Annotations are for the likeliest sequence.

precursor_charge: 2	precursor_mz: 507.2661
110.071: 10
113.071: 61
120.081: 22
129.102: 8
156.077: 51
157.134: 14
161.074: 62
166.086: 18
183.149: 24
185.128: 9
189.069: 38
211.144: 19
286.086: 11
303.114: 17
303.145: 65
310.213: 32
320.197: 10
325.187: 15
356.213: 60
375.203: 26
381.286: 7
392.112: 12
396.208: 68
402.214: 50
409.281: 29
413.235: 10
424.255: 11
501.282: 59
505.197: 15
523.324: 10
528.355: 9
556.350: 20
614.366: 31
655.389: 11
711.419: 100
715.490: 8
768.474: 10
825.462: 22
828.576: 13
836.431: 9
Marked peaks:
y_6	711.419
y_2	303.145
a_2	161.074
y_6 2+	356.213
y_4	501.282
y_1	156.077
y_3	402.214
b_2	189.069
internal PIV	310.213
y_5	614.366
internal PIVV	409.281
internal PI-CO	183.149
y_7	825.462
imm(F)	120.081
internal PIVVF	556.350
internal PI	211.144
b_3	303.114
internal NPI	325.187
internal NPIV	424.255
b_3-NH3	286.086
y_7 2+	413.235
imm(H)	110.071
Proposed peptide: GMNPIVVFH (high, 99%)
Cleavages seen: 7 of 8
Protein match: Cytochrome P450 2C8 (CYP2C8, P10632)
Location: 70-78
Taxon: Homo sapiens
Observed mass: 1012.518 Da

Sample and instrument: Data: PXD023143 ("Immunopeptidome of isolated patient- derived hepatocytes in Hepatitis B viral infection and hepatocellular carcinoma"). Organism: Homo sapiens. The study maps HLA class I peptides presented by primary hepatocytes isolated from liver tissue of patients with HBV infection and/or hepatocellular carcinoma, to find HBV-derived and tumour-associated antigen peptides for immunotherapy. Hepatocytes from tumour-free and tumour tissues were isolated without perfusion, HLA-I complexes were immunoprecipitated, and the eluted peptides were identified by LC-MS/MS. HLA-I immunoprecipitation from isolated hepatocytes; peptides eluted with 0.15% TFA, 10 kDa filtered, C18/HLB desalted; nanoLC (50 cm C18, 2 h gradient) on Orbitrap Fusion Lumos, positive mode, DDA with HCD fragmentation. Sample details: extract: HLA-I bound peptides (immunoprecipitation). The peptides were analyzed without enzymatic digestion. Measured on Orbitrap Fusion Lumos (HCD).